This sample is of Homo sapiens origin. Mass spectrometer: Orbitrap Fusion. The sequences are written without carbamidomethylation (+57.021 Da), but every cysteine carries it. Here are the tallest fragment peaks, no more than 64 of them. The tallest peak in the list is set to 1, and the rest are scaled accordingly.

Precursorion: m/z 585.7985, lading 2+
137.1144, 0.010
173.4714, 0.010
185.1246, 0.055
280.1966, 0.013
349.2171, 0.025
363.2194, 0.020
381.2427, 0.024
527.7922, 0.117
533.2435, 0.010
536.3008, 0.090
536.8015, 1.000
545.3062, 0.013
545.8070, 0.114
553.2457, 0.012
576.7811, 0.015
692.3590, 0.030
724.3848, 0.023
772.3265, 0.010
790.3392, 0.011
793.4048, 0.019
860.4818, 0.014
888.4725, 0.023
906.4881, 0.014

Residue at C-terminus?
Residue: arginine (R).

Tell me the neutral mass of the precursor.
That works out to 1169.582 Da: (m/z − 1.00728) × 2.

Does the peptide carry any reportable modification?
Yes. To report: a heavy SILAC label on R1, phosphorylation on S3 and a heavy SILAC label on R9.

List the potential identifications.
R(+10)IS(ph)QSQPVR(+10)
Conf.: 0.98

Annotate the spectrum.
y1: 185.1246
b2: 280.1966
b3-H3PO4: 349.2171
y3: 381.2427
precursor-H3PO4++: 536.8015
precursor-H2O++: 576.7811
b6-H3PO4: 692.3590
y6: 724.3848
b6-H2O: 772.3265
b6: 790.3392
y7-H3PO4: 793.4048
b8-H3PO4: 888.4725
y8-H3PO4: 906.4881

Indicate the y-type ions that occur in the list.
y1, y3 and y6.

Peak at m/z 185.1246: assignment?
m/z 185.1246 is due to y1, that is, the last residue (R), charge 1+.

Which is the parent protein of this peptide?
E3 ubiquitin-protein ligase UBR5 (UBR5, O95071), residues 1547 to 1555.